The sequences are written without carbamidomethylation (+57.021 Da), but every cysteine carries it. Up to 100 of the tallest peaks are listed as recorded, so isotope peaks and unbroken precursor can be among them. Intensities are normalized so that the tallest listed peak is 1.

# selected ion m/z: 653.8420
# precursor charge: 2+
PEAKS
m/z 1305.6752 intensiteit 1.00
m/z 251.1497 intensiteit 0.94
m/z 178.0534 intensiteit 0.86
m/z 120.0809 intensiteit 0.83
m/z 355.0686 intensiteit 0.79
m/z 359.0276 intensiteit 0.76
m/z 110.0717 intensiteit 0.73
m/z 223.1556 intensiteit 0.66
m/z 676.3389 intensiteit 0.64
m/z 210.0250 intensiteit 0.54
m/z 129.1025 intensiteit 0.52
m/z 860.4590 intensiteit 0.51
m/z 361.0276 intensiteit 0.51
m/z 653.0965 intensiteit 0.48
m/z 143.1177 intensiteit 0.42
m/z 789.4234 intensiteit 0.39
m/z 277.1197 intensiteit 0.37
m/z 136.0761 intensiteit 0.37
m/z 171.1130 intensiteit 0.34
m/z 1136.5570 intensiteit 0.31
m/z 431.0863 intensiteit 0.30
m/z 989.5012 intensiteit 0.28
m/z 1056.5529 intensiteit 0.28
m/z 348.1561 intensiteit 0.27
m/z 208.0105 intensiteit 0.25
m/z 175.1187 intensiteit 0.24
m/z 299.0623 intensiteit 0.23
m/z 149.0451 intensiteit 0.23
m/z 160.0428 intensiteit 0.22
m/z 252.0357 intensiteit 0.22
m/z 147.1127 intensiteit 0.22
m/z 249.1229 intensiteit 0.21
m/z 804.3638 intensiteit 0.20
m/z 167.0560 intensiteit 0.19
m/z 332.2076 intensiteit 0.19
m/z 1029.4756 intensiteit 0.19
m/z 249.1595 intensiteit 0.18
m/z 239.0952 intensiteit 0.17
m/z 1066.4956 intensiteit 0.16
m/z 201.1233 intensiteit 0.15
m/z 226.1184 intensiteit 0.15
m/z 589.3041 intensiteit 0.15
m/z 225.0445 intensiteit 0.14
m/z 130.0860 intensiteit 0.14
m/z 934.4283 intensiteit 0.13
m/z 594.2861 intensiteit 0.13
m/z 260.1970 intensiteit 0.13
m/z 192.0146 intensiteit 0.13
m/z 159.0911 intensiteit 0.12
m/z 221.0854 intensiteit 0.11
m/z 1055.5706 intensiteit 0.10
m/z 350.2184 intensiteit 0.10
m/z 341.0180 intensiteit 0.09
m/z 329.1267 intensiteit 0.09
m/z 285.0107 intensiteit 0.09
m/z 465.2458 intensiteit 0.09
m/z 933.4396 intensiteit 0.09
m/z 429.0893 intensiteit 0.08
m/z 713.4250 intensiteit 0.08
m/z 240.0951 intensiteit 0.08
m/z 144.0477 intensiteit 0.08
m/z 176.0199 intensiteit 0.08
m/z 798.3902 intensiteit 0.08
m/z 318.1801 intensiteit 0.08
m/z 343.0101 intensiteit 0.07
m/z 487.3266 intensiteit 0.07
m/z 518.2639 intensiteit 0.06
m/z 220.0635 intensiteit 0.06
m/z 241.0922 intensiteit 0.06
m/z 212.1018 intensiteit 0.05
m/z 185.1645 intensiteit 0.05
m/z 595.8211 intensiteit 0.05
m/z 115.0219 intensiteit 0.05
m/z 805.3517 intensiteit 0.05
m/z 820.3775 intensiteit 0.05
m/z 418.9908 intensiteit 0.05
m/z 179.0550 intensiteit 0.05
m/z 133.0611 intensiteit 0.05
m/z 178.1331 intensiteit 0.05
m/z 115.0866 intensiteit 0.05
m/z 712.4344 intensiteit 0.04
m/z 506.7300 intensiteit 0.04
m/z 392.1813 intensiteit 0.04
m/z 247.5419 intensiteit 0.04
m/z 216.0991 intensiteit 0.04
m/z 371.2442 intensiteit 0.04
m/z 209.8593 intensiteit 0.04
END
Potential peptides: {"AVFEALSQQASR": "high, 99%"}
Modified residues: none
Elemental formula: C56H91N17O19
Calculated monoisotopic mass: 1305.6677 Da
Share of listed intensity explained: 23%
Bonds covered: 7 of 11
Stretches of unproven order: A1-V2, Q8-S11
What each peak is:
120.0809 → imm(F)
676.3389 → y6
860.4590 → y8
143.1177 → a2
789.4234 → y7
171.1130 → b2
1136.5570 → y10
989.5012 → y9
348.1561 → FEA internal
175.1187 → y1
589.3041 → y5
318.1801 → b3
518.2639 → b5

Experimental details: The digesting enzyme was trypsin. Spectrometer: Orbitrap Fusion. Fragments with a clear isotope pattern were recalculated as singly charged ions.